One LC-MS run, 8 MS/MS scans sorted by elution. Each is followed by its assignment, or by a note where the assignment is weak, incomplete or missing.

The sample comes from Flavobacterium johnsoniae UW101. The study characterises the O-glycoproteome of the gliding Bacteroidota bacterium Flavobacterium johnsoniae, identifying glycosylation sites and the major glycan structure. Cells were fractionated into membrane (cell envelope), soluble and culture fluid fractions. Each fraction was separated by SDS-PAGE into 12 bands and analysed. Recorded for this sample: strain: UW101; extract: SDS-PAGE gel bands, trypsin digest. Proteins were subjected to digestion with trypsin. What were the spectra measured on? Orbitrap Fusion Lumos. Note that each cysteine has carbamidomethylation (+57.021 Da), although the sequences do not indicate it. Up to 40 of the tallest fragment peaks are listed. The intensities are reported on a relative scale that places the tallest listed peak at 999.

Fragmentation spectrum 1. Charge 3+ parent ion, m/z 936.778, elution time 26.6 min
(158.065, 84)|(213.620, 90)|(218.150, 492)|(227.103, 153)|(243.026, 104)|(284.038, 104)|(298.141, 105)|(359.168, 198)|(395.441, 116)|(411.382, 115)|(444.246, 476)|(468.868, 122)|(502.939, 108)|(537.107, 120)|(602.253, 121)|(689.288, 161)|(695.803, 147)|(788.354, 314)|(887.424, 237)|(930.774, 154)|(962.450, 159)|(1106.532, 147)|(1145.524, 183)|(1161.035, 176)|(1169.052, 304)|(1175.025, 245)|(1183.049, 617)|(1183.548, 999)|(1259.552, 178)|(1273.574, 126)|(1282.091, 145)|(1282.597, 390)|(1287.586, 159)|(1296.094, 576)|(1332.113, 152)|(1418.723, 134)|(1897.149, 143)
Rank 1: RSDNESVVSNGNMYTIRPNTEPEAK
How sure: high
Labelled peaks: 213.62 (y4-H2O++), 218.15 (y2+), 227.10 (int(EP)), 298.14 (int(PEA)), 359.17 (b3+), 444.25 (y4+), 602.25 (b5+), 689.29 (b6+), 695.80 (b13++), 788.35 (b7+), 887.42 (b8+), 930.77 (p-H2O+++), 962.45 (b17++), 1145.52 (b11+), 1183.05 (b21++), 1183.55 (b21++ 13C), 1259.55 (b12+), 1287.59 (b23-NH3++), 1296.09 (b23++), 1418.72 (y12+)

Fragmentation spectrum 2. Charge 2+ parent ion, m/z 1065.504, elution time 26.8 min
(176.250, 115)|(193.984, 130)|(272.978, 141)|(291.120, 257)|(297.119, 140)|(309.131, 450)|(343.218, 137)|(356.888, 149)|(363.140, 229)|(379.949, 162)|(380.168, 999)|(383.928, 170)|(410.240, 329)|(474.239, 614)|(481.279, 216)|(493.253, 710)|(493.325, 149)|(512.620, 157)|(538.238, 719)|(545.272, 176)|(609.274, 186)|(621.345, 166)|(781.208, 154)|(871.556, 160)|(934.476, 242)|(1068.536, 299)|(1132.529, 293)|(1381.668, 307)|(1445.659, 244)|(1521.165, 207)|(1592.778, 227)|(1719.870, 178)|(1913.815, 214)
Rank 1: NGHALKPTDPDFDIAPM(ox)M(ox)K
How sure: high
Labelled peaks: 291.12 (b3-H2O+), 309.13 (b3+), 363.14 (b4-NH3+), 380.17 (b4+), 474.24 (y4-CH4SO+), 493.25 (b5+), 538.24 (y4+), 545.27 (y5-CH4SO+), 609.27 (y5+), 621.35 (b6+), 934.48 (b9+), 1132.53 (y10-CH4SO+), 1445.66 (y13-CH4SO+), 1592.78 (b15+)

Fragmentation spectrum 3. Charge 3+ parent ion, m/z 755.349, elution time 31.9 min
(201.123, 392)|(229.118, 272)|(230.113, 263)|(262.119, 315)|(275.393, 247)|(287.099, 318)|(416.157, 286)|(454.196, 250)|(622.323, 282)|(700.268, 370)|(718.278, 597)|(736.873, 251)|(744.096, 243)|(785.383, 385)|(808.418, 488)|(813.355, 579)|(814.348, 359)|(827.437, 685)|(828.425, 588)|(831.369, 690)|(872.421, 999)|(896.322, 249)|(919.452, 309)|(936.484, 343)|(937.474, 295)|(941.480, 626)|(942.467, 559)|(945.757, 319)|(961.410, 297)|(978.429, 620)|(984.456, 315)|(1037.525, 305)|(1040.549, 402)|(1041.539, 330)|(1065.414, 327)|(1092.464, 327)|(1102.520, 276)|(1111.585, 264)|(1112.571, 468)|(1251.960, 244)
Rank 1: YDHTNSIFNATQSYNM(ox)TLK
How sure: high
Labelled peaks: 416.16 (b3+), 622.32 (y5+), 700.27 (b6-H2O+), 718.28 (b6+), 785.38 (y6+), 808.42 (y7-CH4SO+), 813.36 (b7-H2O+), 814.35 (b7-NH3+), 831.37 (b7+), 872.42 (y7+), 936.48 (y8-CH4SO+), 961.41 (b8-NH3+), 978.43 (b8+), 984.46 (y17-H2O++), 1037.53 (y9-CH4SO+), 1092.46 (b9+)

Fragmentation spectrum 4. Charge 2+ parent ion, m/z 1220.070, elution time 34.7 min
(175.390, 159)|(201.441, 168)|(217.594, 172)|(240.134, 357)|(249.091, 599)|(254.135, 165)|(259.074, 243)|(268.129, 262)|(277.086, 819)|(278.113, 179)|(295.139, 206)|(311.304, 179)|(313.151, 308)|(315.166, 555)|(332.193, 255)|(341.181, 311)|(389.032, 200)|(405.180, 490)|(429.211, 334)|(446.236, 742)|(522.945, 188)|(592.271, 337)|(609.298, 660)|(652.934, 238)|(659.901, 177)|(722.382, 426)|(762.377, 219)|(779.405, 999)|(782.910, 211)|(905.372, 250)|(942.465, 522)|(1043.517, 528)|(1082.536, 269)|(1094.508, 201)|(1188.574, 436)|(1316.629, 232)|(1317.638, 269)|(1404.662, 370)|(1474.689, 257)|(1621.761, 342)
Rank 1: M(ox)EKPNTTFASCLTYGLYNQGK
How sure: very high
Labelled peaks: 249.09 (a2+), 259.07 (b2-H2O+), 277.09 (b2+), 278.11 (int(YN)), 295.14 (int(PNT-H2O)), 313.15 (int(PNT)), 315.17 (y3-NH3+), 332.19 (y3+), 341.18 (b3-CH4SO+), 405.18 (b3+), 429.21 (y4-NH3+), 446.24 (y4+), 592.27 (y5-NH3+), 609.30 (y5+), 722.38 (y6+), 762.38 (y7-NH3+), 779.41 (y7+), 942.47 (y8+), 1043.52 (y9+), 1316.63 (y11+), 1317.64 (y11+ 13C), 1474.69 (y13+), 1621.76 (y14+)

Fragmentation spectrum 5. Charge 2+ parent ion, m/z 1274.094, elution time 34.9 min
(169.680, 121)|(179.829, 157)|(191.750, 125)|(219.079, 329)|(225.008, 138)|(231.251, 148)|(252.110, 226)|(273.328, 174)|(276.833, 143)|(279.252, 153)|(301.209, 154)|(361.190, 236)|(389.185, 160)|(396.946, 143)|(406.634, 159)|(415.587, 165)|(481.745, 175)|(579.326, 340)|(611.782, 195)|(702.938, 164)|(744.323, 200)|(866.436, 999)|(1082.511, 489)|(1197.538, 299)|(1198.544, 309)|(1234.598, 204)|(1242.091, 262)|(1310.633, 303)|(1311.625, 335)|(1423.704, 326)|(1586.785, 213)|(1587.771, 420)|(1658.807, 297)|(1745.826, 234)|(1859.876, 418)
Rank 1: M(ox)AGIYHNSAYIIDTDGTEAGLYR
How sure: high
Labelled peaks: 219.08 (b2+), 361.19 (a4+), 389.19 (b4+), 579.33 (y5+), 866.44 (y8+), 1082.51 (y10+), 1197.54 (y11+), 1198.54 (y11+ 13C), 1242.09 (p-CH4SO++), 1310.63 (y12+), 1311.63 (y12+ 13C), 1423.70 (y13+)

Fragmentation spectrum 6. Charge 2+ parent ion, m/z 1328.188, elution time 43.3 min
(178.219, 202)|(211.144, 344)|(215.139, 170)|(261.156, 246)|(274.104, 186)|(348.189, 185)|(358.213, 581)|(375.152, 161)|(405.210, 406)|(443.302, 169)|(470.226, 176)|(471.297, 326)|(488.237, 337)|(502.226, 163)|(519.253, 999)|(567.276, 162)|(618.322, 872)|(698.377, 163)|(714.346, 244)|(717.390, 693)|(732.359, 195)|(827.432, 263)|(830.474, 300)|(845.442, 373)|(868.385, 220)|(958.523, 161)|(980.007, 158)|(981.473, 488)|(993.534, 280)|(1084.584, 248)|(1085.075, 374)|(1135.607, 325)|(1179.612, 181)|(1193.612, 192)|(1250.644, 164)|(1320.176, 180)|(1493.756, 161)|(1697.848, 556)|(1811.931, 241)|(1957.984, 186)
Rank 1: ITGDTPLFIGFKDDAAYIVVNGSNK
How sure: very high
Labelled peaks: 211.14 (int(PL)), 215.14 (b2+), 261.16 (y2+), 274.10 (int(TGD)), 348.19 (y3+), 358.21 (int(PLF)), 375.15 (int(TGDT)), 405.21 (y4+), 470.23 (b5-H2O+), 471.30 (int(PLFI)), 488.24 (b5+), 502.23 (y5-NH3+), 519.25 (y5+), 567.28 (b6-H2O+), 618.32 (y6+), 698.38 (b7+), 717.39 (y7+), 827.43 (b8-H2O+), 830.47 (y8+), 845.44 (b8+), 958.52 (b9+), 993.53 (y9+), 1084.58 (y20++), 1135.61 (y11+), 1250.64 (y12+), 1493.76 (y14+), 1697.85 (y16+), 1957.98 (y18+)

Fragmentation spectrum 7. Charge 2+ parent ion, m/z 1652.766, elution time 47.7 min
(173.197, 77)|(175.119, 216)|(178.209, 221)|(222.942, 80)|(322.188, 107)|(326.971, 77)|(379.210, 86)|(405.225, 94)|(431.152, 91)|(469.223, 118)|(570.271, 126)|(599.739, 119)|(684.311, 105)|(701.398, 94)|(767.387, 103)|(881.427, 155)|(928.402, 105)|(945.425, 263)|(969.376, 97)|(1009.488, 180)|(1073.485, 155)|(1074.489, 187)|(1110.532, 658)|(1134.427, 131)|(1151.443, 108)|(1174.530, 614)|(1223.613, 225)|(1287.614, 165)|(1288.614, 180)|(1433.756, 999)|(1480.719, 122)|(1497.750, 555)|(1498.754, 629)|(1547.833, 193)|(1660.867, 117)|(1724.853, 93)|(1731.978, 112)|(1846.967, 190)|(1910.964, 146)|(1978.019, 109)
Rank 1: LSDNNSGGMGAM(ox)IMGGANLPLITQNFNTM(ox)FR
How sure: low
Next best: LSDNNSGGM(ox)GAMIMGGANLPLITQNFNTM(ox)FR - low
Too few site-determining ions to place the modification firmly.
Labelled peaks (top candidate): 175.12 (y1+), 322.19 (y2+), 405.23 (y3-CH4SO+), 431.15 (int(SDNN)), 469.22 (y3+), 570.27 (y4+), 684.31 (y5+), 767.39 (y6-CH4SO+), 881.43 (y7-CH4SO+), 928.40 (y7-NH3+), 945.43 (y7+), 1009.49 (y8-CH4SO+), 1073.49 (y8+), 1074.49 (y8+ 13C), 1110.53 (y9-CH4SO+), 1134.43 (b12-NH3+), 1151.44 (b12+), 1174.53 (y9+), 1223.61 (y10-CH4SO+), 1287.61 (y10+), 1288.61 (y10+ 13C), 1433.76 (y12-CH4SO+), 1480.72 (y12-NH3+), 1497.75 (y12+), 1498.75 (y12+ 13C)

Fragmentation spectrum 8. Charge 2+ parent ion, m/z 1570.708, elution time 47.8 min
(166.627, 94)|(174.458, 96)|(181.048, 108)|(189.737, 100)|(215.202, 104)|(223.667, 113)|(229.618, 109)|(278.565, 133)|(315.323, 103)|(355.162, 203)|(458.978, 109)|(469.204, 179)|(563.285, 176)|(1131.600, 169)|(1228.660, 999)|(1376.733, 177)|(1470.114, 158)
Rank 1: DSAEPEQNPDSAETMYFPPLTGTVWETK
How sure: low
Labelled peaks: 355.16 (int(PEQ)), 469.20 (int(PEQN)), 563.29 (y4+), 1131.60 (y10+), 1228.66 (y11+)